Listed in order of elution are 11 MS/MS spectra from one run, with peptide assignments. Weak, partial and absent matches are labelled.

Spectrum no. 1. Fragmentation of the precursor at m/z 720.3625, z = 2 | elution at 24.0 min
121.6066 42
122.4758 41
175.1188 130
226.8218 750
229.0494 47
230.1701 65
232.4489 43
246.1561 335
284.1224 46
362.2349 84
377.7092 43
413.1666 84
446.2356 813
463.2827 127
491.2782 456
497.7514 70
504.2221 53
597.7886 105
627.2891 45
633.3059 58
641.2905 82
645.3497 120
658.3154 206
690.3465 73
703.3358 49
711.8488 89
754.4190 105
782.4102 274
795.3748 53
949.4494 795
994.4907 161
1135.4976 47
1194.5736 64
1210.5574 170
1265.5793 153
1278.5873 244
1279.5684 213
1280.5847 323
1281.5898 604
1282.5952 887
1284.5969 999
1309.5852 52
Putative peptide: [TMTpro]-GEPGHPDAEAR - 0.99
What each peak is: 175.1188 = y1 | 246.1561 = y2 | 446.2356 = y4 | 658.3154 = y6 | 795.3748 = y7 | 949.4494 = y9 | 362.2349 = b1 | 491.2782 = b2 | 645.3497 = b4 | 782.4102 = b5 | 994.4907 = b7 | 497.7514 = b7 2+ | 1194.5736 = b9 | 597.7886 = b9 2+ | 633.3059 = b10 2+ | 641.2905 = y6-NH3 | 463.2827 = a2 | 754.4190 = a5 | 711.8488 = parent-NH3 2+ | 284.1224 = EPG internal | 413.1666 = PDAE internal | 504.2221 = PGHPD internal

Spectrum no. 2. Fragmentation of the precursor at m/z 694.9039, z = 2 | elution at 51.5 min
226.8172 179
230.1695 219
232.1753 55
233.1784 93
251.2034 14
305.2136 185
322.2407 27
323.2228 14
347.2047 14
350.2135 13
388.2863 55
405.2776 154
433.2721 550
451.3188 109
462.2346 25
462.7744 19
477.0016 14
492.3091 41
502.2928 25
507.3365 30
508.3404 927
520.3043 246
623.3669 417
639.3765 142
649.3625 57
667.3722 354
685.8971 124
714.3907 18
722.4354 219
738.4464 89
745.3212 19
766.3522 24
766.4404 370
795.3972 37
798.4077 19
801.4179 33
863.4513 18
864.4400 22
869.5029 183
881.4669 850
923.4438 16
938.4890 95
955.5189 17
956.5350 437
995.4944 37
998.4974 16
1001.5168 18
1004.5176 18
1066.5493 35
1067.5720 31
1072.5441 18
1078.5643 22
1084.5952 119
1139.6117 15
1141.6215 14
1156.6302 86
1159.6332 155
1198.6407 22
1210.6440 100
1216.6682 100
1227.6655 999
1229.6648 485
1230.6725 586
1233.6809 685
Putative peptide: [TMTpro]-QSFVDGK[TMTpro] - 0.99
What each peak is: 451.3188 = y1 | 508.3404 = y2 | 623.3669 = y3 | 722.4354 = y4 | 869.5029 = y5 | 956.5350 = y6 | 433.2721 = b1 | 520.3043 = b2 | 667.3722 = b3 | 766.4404 = b4 | 881.4669 = b5 | 938.4890 = b6 | 502.2928 = b2-H2O | 649.3625 = b3-H2O | 863.4513 = b5-H2O | 864.4400 = b5-NH3 | 405.2776 = a1 | 492.3091 = a2 | 639.3765 = a3 | 738.4464 = a4 | 685.8971 = parent-H2O 2+ | 305.2136 = whole tag

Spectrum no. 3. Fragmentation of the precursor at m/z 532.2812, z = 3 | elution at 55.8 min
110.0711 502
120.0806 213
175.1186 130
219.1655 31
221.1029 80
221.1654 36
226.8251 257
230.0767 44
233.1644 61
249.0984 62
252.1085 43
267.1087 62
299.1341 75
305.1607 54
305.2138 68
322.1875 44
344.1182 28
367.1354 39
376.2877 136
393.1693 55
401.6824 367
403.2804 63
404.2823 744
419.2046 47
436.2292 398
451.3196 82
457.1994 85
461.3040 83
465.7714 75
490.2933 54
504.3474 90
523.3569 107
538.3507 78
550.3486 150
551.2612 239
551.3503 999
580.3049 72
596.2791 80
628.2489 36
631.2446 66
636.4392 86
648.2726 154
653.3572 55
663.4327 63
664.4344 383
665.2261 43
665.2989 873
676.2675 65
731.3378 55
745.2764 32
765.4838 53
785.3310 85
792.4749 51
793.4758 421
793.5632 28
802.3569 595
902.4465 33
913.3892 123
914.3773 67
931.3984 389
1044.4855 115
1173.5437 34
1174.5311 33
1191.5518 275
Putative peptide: [TMTpro]-VFIEHNDNFR - 0.99
What each peak is: 175.1186 = y1 | 322.1875 = y2 | 436.2292 = y3 | 551.2612 = y4 | 665.2989 = y5 | 802.3569 = y6 | 401.6824 = y6 2+ | 931.3984 = y7 | 1044.4855 = y8 | 1191.5518 = y9 | 596.2791 = y9 2+ | 404.2823 = b1 | 551.3503 = b2 | 664.4344 = b3 | 793.4758 = b4 | 465.7714 = b5 2+ | 580.3049 = b7 2+ | 305.1607 = y2-NH3 | 419.2046 = y3-NH3 | 648.2726 = y5-NH3 | 785.3310 = y6-NH3 | 393.1693 = y6-NH3 2+ | 913.3892 = y7-H2O | 914.3773 = y7-NH3 | 457.1994 = y7-H2O 2+ | 1173.5437 = y9-H2O | 1174.5311 = y9-NH3 | 376.2877 = a1 | 523.3569 = a2 | 636.4392 = a3 | 765.4838 = a4 | 230.0767 = ND internal | 249.0984 = EH-H2O internal | 252.1085 = HN internal | 267.1087 = EH internal | 344.1182 = NDN internal | 367.1354 = HND internal | 110.0711 = immonium H | 120.0806 = immonium F | 305.2138 = whole tag

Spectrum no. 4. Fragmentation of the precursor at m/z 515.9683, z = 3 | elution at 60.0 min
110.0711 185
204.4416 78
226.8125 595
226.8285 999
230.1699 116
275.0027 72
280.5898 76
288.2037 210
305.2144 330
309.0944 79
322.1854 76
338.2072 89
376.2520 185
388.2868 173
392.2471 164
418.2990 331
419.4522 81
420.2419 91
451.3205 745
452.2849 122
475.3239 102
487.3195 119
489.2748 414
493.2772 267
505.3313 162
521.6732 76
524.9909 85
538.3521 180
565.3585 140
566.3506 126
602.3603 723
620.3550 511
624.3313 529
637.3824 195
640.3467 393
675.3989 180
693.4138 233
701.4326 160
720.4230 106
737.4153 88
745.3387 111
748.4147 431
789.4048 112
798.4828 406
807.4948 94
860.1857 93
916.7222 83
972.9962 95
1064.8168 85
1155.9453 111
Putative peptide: [TMTpro]-LSDQPVLSVQR - 0.99
What each peak is: 489.2748 = y4 | 602.3603 = y5 | 701.4326 = y6 | 798.4828 = y7 | 418.2990 = b1 | 505.3313 = b2 | 620.3550 = b3 | 748.4147 = b4 | 487.3195 = b2-H2O | 720.4230 = a4 | 305.2144 = whole tag

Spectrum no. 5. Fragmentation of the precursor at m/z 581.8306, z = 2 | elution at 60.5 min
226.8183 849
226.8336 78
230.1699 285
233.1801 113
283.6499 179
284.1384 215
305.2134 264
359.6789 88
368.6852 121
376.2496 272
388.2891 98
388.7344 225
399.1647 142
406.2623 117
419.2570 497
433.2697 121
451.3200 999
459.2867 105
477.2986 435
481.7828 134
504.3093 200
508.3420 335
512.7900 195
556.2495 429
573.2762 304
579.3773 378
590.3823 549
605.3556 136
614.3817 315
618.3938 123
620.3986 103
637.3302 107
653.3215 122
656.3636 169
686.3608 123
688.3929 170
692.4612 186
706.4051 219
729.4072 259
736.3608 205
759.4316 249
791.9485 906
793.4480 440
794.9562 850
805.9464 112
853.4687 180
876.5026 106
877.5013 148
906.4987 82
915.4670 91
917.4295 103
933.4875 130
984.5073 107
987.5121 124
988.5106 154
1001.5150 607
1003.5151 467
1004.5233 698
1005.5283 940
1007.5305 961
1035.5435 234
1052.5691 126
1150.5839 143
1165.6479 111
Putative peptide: [TMTpro]-ATIPWDR - 0.75 / none of these - 0.25
What each peak is: 573.2762 = y4 | 686.3608 = y5 | 376.2496 = b1 | 477.2986 = b2 | 590.3823 = b3 | 556.2495 = y4-NH3 | 459.2867 = b2-H2O | 305.2134 = whole tag

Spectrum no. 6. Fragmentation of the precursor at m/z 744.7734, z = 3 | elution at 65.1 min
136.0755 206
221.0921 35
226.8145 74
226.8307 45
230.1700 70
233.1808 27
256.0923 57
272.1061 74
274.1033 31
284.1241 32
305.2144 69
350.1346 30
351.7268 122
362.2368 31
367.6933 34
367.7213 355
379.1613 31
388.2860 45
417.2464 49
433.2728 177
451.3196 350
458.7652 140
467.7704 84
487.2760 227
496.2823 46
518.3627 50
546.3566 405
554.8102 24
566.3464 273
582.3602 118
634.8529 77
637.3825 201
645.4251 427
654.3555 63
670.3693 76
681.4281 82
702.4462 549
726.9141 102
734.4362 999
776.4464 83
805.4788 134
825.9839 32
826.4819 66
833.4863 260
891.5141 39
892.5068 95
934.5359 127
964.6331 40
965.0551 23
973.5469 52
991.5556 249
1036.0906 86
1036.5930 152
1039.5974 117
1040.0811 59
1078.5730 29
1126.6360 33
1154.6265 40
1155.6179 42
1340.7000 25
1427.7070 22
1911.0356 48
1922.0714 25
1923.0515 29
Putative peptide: [TMTpro]-ETGEK[TMTpro]DALVVMK[TMTpro] - 0.90
What each peak is: 451.3196 = y1 | 582.3602 = y2 | 681.4281 = y3 | 634.8529 = b6 2+ | 670.3693 = b7 2+ | 726.9141 = b8 2+ | 776.4464 = b9 2+ | 825.9839 = b10 2+ | 305.2144 = whole tag
Likely interfering peptide: [TMTpro]-GAIVGMTGYGESAPADK[TMTpro] (3+), giving 433.2728 = b2 | 546.3566 = b3 | 566.3464 = y2 | 637.3825 = y3 | 645.4251 = b4 | 702.4462 = b5 | 734.4362 = y4 | 805.4788 = y5 | 833.4863 = b6 | 892.5068 = y6 | 934.5359 = b7 | 991.5556 = b8 | 1078.5730 = y8 | 1154.6265 = b9 | 1427.7070 = b12

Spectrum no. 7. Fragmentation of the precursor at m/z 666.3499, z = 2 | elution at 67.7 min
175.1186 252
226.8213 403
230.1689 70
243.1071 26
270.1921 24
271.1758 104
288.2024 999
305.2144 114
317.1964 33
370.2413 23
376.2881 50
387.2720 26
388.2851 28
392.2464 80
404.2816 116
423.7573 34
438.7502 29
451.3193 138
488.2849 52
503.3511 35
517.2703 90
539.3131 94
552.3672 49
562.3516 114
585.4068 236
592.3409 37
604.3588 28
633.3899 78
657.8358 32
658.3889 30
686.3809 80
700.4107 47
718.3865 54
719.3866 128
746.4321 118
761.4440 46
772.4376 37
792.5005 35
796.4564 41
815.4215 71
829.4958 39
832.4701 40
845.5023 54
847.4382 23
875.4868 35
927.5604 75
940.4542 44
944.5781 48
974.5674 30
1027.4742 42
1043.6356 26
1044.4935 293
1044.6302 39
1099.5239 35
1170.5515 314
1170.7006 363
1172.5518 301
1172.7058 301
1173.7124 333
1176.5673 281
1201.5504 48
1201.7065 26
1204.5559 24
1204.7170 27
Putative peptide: [TMTpro]-SFFENDLR - 0.99
What each peak is: 175.1186 = y1 | 288.2024 = y2 | 517.2703 = y4 | 940.4542 = y7 | 392.2464 = b1 | 539.3131 = b2 | 686.3809 = b3 | 815.4215 = b4 | 1044.4935 = b6 | 270.1921 = y2-H2O | 271.1758 = y2-NH3 | 1027.4742 = b6-NH3 | 658.3889 = a3 | 657.8358 = parent-NH3 2+ | 305.2144 = whole tag
Likely interfering peptide: [TMTpro]-VVAGDVVVIR (2+), giving 387.2720 = y3 | 503.3511 = b2 | 585.4068 = y5 | 746.4321 = b5 | 845.5023 = b6 | 927.5604 = y9 | 944.5781 = b7 | 1043.6356 = b8

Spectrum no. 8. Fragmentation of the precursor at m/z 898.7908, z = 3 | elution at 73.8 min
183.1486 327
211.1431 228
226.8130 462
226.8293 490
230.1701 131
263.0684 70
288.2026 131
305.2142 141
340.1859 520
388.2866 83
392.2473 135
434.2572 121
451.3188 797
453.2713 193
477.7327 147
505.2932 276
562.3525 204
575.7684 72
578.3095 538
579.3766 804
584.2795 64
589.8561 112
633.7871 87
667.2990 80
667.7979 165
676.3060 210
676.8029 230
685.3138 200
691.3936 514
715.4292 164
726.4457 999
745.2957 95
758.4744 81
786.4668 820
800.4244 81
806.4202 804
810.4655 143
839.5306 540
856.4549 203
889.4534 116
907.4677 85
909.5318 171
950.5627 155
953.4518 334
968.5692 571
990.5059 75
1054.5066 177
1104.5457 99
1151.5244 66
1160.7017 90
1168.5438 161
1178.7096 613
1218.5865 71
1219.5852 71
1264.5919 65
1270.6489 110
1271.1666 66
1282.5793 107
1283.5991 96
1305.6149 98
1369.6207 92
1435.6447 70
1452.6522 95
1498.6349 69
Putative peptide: [TMTpro]-SGEIDM[Oxidation]TNNSM[Oxidation]PIELFQK[TMTpro] - 0.99
What each peak is: 451.3188 = y1 | 579.3766 = y2 | 726.4457 = y3 | 839.5306 = y4 | 968.5692 = y5 | 1178.7096 = y7 | 589.8561 = y7 2+ | 392.2473 = b1 | 578.3095 = b3 | 691.3936 = b4 | 806.4202 = b5 | 953.4518 = b6 | 1054.5066 = b7 | 1168.5438 = b8 | 1282.5793 = b9 | 1369.6207 = b10 | 562.3525 = y2-NH3 | 950.5627 = y5-H2O | 1160.7017 = y7-H2O | 889.4534 = b6-CH4SO | 990.5059 = b7-CH4SO | 1104.5457 = b8-CH4SO | 1151.5244 = b8-NH3 | 1218.5865 = b9-CH4SO | 1305.6149 = b10-CH4SO | 1452.6522 = b11-CH4SO | 1498.6349 = b11-H2O | 183.1486 = PI-CO internal | 211.1431 = PI internal | 263.0684 = DM[Oxidation] internal | 340.1859 = PIE internal | 453.2713 = PIEL internal | 305.2142 = whole tag | 1219.5852 = b9-CH4SO 13C

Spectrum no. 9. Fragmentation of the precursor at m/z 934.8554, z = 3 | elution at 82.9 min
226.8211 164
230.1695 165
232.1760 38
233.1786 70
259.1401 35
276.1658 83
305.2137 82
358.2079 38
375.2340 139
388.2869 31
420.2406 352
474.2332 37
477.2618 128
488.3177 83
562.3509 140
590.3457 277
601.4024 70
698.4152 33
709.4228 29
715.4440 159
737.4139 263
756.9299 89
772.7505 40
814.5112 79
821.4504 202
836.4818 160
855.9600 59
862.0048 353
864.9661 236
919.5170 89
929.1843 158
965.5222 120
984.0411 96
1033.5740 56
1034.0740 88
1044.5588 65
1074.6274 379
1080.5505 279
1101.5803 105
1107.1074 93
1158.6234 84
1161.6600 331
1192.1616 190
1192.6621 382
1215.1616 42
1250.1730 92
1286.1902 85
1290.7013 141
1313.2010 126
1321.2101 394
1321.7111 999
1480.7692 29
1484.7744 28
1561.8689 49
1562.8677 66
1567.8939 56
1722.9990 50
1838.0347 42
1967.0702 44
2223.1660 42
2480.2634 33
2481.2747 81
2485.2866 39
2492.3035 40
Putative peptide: [TMTpro]-DGIFVEDK[TMTpro]ESPYVNLIVTR - 0.99
What each peak is: 276.1658 = y2 | 375.2340 = y3 | 488.3177 = y4 | 601.4024 = y5 | 715.4440 = y6 | 814.5112 = y7 | 1074.6274 = y9 | 1161.6600 = y10 | 1290.7013 = y11 | 1722.9990 = y12 | 862.0048 = y12 2+ | 1838.0347 = y13 | 919.5170 = y13 2+ | 1967.0702 = y14 | 984.0411 = y14 2+ | 1033.5740 = y15 2+ | 1107.1074 = y16 2+ | 1192.1616 = y18 2+ | 420.2406 = b1 | 477.2618 = b2 | 590.3457 = b3 | 737.4139 = b4 | 836.4818 = b5 | 965.5222 = b6 | 1080.5505 = b7 | 756.9299 = b8 2+ | 821.4504 = b9 2+ | 864.9661 = b10 2+ | 1044.5588 = b13 2+ | 1101.5803 = b14 2+ | 259.1401 = y2-NH3 | 358.2079 = y3-NH3 | 698.4152 = y6-NH3 | 855.9600 = b10-H2O 2+ | 562.3509 = a3 | 709.4228 = a4 | 929.1843 = parent-NH3 3+ | 474.2332 = PYVN internal | 305.2137 = whole tag | 1034.0740 = y15 2+ 13C | 1192.6621 = y18 2+ 13C

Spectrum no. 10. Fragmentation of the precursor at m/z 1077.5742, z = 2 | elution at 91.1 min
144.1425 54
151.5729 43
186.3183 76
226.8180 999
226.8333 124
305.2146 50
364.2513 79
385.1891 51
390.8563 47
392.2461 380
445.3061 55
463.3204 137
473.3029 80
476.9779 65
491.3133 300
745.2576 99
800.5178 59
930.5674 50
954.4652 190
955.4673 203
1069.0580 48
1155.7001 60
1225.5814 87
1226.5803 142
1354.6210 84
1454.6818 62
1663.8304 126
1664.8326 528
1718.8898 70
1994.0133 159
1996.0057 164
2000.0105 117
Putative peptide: [TMTpro]-SVPLVEGVDFFNELER - 0.90
What each peak is: 954.4652 = y7 | 1225.5814 = y10 | 1354.6210 = y11 | 1663.8304 = y14 | 392.2461 = b1 | 491.3133 = b2 | 800.5178 = b5 | 473.3029 = b2-H2O | 364.2513 = a1 | 463.3204 = a2 | 1069.0580 = parent-NH3 2+ | 305.2146 = whole tag | 955.4673 = y7 13C

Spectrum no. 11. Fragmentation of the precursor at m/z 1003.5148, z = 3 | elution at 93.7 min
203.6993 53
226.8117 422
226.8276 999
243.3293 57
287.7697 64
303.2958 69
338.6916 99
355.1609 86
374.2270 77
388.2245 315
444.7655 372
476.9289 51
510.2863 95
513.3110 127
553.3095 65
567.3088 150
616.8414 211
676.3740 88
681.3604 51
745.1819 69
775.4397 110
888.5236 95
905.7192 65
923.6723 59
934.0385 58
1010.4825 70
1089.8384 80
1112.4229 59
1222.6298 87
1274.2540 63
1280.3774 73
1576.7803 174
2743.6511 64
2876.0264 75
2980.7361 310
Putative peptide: [TMTpro]-AHYVLMNVEAPQEVIDELETTFR - 0.99
What each peak is: 1010.4825 = y8 | 1222.6298 = y10 | 1576.7803 = y13 | 513.3110 = b2 | 676.3740 = b3 | 338.6916 = b3 2+ | 775.4397 = b4 | 388.2245 = b4 2+ | 888.5236 = b5 | 444.7655 = b5 2+ | 510.2863 = b6 2+ | 567.3088 = b7 2+ | 616.8414 = b8 2+ | 681.3604 = b9 2+ | 355.1609 = PQE internal

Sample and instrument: The digestion used trypsin. The spectra were recorded on Orbitrap Fusion Lumos.